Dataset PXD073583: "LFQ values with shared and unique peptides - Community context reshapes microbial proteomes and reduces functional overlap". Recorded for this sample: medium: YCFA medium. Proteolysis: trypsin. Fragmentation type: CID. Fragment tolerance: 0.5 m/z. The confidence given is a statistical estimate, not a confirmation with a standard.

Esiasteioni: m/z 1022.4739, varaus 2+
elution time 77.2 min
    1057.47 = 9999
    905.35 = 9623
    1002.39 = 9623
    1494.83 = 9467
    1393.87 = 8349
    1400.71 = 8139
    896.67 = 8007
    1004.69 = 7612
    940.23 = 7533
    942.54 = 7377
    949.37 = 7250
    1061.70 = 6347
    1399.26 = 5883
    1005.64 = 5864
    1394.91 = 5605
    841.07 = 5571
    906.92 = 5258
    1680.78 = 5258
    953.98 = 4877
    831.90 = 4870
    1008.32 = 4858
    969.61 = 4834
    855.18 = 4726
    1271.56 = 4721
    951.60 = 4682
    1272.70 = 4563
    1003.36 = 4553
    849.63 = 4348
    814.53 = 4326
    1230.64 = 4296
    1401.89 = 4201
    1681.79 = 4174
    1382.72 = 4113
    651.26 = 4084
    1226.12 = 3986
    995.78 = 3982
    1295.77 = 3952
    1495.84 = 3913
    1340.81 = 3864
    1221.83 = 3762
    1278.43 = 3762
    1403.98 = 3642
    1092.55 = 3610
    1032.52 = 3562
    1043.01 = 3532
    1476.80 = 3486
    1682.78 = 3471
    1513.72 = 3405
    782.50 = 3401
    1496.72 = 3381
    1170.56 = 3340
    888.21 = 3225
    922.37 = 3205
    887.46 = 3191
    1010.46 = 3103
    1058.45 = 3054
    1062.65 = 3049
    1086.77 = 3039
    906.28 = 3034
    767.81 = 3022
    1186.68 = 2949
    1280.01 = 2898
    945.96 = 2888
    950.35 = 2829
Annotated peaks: 651.26 is y6, 814.53 is y7 +Y, 942.54 is y8 +K, 1057.47 is y9 +D, 1170.56 is y10 +L, 1271.56 is y11 +T, 1400.71 is y12 +E, 1513.72 is y13 +I, 1230.64 is b11, 1393.87 is b12 +Y, 1494.83 is b13 +T, 1680.78 is b15 +GE, 1058.45 is y9 isotope, 1272.70 is y11 isotope, 1394.91 is b12 isotope, 1401.89 is y12 isotope, 1495.84 is b13 isotope, 1681.79 is b15 isotope
Interpretation: TVGSWIETLDKYTGEESE
Estimated confidence: near certain, 99%
Explained intensity: 32%; Cleavages seen: 10 of 17; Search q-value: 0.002; Species: Butyrivibrio fibrisolvens; Observed mass: 2042.933 Da